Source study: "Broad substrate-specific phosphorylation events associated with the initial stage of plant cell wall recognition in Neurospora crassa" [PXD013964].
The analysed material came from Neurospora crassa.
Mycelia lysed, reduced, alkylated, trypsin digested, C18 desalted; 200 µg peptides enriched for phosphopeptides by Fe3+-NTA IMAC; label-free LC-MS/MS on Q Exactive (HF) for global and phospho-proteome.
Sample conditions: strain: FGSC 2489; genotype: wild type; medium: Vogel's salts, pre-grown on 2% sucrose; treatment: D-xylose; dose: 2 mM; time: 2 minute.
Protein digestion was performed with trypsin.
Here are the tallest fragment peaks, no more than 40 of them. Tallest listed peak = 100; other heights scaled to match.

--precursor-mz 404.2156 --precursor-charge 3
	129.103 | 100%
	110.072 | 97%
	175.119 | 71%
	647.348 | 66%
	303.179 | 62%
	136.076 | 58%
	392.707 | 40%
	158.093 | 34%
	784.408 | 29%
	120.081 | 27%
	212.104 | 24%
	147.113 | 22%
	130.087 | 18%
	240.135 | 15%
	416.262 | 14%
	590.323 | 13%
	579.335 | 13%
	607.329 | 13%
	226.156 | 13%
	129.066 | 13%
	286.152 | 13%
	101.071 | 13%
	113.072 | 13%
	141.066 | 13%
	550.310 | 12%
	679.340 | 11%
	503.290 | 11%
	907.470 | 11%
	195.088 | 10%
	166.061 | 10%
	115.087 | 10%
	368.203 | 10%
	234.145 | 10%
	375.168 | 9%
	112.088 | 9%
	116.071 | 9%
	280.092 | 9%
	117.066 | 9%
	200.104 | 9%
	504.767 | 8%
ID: NAQIHGSSIGAR 99%
Modifications: none
Mass error: +2.9 ppm
Intensity explained: 54%
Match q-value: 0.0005
Measured neutral mass: 1209.625 Da
Order not shown by the fragments: N1-I4, G10-A11
Assignments:
| m/z | ion |
|---|---|
| 101.071 | imm Q |
| 110.072 | imm H |
| 112.088 | imm R-NH3 |
| 129.066 | int. GA |
| 158.093 | a2 |
| 175.119 | y1 |
| 195.088 | int. HG |
| 200.104 | int. AQ |
| 286.152 | a3 |
| 303.179 | y3 |
| 392.707 | y8²⁺ |
| 416.262 | y4 |
| 503.290 | y5 |
| 504.767 | y10-NH3²⁺ |
| 590.323 | y6 |
| 647.348 | y7 |
| 784.408 | y8 |